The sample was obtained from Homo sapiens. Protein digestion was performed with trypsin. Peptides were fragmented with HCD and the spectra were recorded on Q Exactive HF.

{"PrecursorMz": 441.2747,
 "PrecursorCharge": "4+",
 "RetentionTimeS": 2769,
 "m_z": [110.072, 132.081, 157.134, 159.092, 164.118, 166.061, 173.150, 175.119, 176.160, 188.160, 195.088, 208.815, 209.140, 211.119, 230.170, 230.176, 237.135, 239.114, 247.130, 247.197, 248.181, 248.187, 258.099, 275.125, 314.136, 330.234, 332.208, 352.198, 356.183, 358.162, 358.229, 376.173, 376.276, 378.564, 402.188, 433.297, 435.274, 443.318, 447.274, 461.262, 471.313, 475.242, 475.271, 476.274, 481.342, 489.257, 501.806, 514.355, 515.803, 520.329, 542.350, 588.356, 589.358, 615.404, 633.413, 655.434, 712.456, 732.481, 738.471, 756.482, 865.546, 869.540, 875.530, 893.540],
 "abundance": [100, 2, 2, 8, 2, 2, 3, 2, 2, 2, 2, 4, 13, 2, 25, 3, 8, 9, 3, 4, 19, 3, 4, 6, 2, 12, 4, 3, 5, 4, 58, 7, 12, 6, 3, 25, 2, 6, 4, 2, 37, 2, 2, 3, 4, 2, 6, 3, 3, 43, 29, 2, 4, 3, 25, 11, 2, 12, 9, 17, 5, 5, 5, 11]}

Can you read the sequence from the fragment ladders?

Precursor neutral mass is 1761.070 Da (m/z 441.2747, charge state 4+).

Starting from water plus a proton (19.018), the y series reads from the C-terminus:
y1 376.276: +357.258 = K(+229.16)
y2 433.297: +57.021 = G
y3 520.329: +87.032 = S
y4 633.413: +113.084 = L/I
y5 732.481: +99.068 = V
y6 869.540: +137.059 = H
The whole peptide (MH+) lies 892.54 above the last y ion, matching a gap, not read here

In the b series, reading runs from the N-terminus and begins at a proton (1.007):
b1 358.229: +357.222 = Q with the terminal +229.16
b2 471.313: +113.084 = L/I
b3 542.350: +71.037 = A
b4 655.434: +113.084 = L/I
b5 756.482: +101.048 = T
b6 893.540: +137.058 = H

We match the spectrum to (+229.16)-QLAITHHVLSGK(+229.16), calculated mass 1761.067 Da. The masses do not tell L from I, so that choice is not read from the ladders.

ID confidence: 0.99
Matched peaks:
376.28,y1
433.30,y2
520.33,y3
633.41,y4
732.48,y5
869.54,y6
435.27,y6²⁺
358.23,b1
471.31,b2
542.35,b3
655.43,b4
756.48,b5
893.54,b6
447.27,b6²⁺
515.80,b7²⁺
615.40,y4-H2O
738.47,b5-H2O
875.53,b6-H2O
330.23,a1
443.32,a2
514.36,a3
865.55,a6
209.14,int(HV-CO)
211.12,int(TH-CO)
237.14,int(HV)
239.11,int(TH)
247.13,int(HH-CO)
275.13,int(HH)
352.20,int(ITH)
358.16,int(THH-H2O)
376.17,int(THH)
475.24,int(THHV)
489.26,int(ITHH)
110.07,imm. H
230.17,cleaved tag